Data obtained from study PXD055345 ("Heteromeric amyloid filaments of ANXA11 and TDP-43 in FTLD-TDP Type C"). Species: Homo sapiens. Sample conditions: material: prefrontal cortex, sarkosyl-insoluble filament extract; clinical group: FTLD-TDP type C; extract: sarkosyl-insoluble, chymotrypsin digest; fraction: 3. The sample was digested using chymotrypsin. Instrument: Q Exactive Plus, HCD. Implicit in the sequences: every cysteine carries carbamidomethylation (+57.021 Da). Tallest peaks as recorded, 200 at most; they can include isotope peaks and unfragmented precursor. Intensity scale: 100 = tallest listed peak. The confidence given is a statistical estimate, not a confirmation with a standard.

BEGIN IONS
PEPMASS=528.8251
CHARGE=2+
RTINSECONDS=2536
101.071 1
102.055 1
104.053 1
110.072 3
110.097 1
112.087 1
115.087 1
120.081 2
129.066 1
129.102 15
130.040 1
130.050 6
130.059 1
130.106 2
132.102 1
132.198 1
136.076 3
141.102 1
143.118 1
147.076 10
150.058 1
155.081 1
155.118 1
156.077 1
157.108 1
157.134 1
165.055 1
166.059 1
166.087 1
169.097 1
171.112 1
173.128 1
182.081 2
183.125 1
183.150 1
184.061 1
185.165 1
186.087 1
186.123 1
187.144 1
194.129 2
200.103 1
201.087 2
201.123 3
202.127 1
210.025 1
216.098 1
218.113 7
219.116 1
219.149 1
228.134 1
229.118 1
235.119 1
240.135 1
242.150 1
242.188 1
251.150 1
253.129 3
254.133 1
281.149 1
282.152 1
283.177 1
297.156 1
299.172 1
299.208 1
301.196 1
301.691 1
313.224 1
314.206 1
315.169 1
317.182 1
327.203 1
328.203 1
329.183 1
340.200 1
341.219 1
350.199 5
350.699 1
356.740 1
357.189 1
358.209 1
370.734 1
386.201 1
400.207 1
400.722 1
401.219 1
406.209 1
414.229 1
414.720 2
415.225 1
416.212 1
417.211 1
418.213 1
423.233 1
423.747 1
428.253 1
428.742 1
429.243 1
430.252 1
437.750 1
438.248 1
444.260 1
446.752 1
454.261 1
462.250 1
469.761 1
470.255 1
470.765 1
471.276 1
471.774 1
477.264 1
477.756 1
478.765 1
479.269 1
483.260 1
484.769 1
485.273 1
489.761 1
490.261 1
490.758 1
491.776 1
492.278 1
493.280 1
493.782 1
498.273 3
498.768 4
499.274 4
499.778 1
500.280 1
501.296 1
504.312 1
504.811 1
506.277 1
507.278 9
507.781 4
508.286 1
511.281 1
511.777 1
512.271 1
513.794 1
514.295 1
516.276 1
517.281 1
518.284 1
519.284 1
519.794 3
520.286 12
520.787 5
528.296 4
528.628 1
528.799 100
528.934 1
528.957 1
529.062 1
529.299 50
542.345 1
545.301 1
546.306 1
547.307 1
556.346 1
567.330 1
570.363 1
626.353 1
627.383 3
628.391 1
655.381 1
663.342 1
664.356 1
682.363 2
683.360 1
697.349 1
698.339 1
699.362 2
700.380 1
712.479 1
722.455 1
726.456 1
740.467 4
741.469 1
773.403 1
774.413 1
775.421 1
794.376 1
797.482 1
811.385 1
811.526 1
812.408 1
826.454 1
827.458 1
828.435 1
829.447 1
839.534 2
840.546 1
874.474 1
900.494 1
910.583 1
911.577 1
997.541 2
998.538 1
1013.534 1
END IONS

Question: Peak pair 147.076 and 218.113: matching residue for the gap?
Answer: Gap of 71.037 observed, consistent with residue mass 71.037 for alanine (A).

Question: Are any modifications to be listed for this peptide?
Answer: No, none.

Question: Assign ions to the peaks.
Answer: y1 = 147.076, y2 = 218.113, y3 = 317.182, b2 = 242.188, b3 = 313.224, b6 = 556.346, b7 = 627.383, b8 = 740.467, b8²⁺ = 370.734, b9 = 839.534, y1-H2O = 129.066, y1-NH3 = 130.050, y2-H2O = 200.103, y2-NH3 = 201.087, y3-H2O = 299.172, b8-H2O = 722.455, int(SGA) = 216.098, int(GAI) = 242.150, int(KAV) = 299.208, int(AVSG) = 315.169, int(SGAI) = 329.183, int(GAIV) = 341.219, imm(Q) = 101.071, y2 isotope = 219.116, b7 isotope = 628.391, b8 isotope = 741.469

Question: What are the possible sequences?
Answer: IKAVSGAIVAQ - 0.99

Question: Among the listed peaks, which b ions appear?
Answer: b2, b3, b6, b7, b8 and b9.